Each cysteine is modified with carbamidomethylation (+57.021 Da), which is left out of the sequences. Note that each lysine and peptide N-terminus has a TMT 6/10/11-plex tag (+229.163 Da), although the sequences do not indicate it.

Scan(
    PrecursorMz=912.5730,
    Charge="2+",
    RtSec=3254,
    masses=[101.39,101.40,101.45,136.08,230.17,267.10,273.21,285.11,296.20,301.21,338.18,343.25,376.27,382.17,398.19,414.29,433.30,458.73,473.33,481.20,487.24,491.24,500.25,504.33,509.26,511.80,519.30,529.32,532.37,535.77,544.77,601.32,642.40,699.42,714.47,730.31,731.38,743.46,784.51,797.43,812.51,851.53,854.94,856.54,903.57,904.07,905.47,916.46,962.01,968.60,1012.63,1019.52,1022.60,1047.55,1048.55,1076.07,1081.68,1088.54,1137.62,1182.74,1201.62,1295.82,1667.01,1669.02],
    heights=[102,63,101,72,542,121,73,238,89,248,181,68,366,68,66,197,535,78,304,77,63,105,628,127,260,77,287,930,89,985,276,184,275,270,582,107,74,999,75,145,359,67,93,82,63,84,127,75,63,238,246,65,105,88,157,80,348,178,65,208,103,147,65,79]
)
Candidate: ALDIGIVGLPNVGK
Reliability: 0.99
Also possible: -
Mods: only the fixed ones; Calculated mass: 1823.1286 Da; Precursor error: +1.6 ppm; Matched intensity: 48%; Bond coverage: 11 of 13; Protein: Ribosome-binding ATPase YchF (ychF, A0A6P1ZN81); Stretches of unproven order: V7-G8, P10-N11
Explained peaks: 230.17 cleaved tag, 273.21 a1, 301.21 b1, 376.27 y1, 414.29 b2, 433.30 y2, 529.32 b3, 532.37 y3, 642.40 b4, 699.42 b5, 743.46 y5, 784.51 a6, 812.51 b6, 856.54 y6, 903.57 parent-H2O(2+), 904.07 parent-NH3(2+), 968.60 b8, 1012.63 y8, 1081.68 b9, 1182.74 y10, 1295.82 y11
Likely co-fragmented peptide: STTPDGQTALLSVIDITDGNATLDGNHPLAGK/4 at m/z 913.49, with 504.33 y3, 519.30 b3, 714.47 y5, 731.38 b5, 851.53 y6, 916.46 b7, 1022.60 y8, 1088.54 b9, 1137.62 y9, 1201.62 b10

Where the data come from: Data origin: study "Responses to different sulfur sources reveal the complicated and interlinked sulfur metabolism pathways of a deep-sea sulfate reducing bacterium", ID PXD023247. Sample: Oceanidesulfovibrio marinus. Sample details: run type: fraction series; strain: CS1; material: cells. The enzyme used for digestion was trypsin. The mass spectrometer used was Q Exactive Plus, with HCD as the fragmentation method.